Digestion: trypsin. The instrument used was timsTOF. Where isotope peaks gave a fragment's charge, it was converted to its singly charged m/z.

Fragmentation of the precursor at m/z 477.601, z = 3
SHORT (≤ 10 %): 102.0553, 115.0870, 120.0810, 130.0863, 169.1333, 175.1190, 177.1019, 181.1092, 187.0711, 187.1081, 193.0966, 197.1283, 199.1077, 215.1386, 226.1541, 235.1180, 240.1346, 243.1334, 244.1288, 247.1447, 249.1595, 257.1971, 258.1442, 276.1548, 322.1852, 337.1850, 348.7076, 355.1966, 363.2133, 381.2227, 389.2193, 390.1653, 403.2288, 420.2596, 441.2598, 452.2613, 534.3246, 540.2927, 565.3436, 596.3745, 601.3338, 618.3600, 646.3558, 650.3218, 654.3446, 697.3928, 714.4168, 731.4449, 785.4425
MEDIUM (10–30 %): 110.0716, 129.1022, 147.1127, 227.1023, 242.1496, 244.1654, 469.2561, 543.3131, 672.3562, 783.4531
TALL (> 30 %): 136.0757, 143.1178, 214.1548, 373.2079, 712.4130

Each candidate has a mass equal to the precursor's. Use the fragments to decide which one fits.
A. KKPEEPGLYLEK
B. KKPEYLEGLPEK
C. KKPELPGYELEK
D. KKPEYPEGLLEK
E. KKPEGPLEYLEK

(B)
Ion matches (b and y): 6 for A, 11 for B, 6 for C, 7 for D and 5 for E.

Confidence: firm
Fragment annotation: 147.1127 (y1), 276.1548 (y2), 373.2079 (y3), 187.1081 (y3²⁺), 543.3131 (y5), 672.3562 (y6), 785.4425 (y7), 257.1971 (b2), 129.1022 (b2²⁺), 242.1496 (b4²⁺), 646.3558 (b5), 130.0863 (y1-NH3), 258.1442 (y2-H2O), 355.1966 (y3-H2O), 654.3446 (y6-H2O), 618.3600 (a5), 390.1653 (int. PEY), 102.0553 (imm(E)), 136.0757 (imm(Y))